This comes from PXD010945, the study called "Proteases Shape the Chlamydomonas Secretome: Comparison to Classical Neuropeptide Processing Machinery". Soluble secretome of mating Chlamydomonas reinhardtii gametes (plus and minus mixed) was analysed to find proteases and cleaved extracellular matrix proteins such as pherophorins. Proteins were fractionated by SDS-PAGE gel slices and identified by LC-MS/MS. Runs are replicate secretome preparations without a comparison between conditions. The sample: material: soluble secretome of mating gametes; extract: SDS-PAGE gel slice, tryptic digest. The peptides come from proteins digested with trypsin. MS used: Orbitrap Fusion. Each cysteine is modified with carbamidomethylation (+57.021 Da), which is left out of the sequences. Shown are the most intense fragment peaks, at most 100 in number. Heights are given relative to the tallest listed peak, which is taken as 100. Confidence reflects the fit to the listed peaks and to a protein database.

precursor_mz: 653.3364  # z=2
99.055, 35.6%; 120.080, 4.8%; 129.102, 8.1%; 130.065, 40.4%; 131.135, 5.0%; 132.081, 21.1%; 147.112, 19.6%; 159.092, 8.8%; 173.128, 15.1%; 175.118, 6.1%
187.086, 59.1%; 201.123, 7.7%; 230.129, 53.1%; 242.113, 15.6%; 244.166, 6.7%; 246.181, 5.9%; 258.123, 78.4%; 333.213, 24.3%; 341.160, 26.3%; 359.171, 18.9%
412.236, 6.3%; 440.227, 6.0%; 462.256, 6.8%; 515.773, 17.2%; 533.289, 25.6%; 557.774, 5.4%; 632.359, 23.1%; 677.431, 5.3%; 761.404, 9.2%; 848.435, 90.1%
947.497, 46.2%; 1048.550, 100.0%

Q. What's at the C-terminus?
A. Lysine, K.

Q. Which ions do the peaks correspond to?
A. y1-18 = 129.102; y1 = 147.112; imm W = 159.092; internal TV-28 = 173.128; internal TV = 201.123; a2 = 230.129; y2 = 246.181; b2 = 258.123; y3 = 333.213; b3-18 = 341.160; b3 = 359.171; b4-18 = 440.227; y4 = 462.256; y10-18^2 = 515.773; y5 = 533.289; y6 = 632.359; y7 = 761.404; y8 = 848.435; y9 = 947.497; y10 = 1048.550

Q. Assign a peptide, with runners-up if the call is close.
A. AWTVSEVAESVK 0.99

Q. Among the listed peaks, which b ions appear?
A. b2 and b3.

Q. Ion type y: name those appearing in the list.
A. y1, y2, y3, y4, y5, y6, y7, y8, y9 and y10.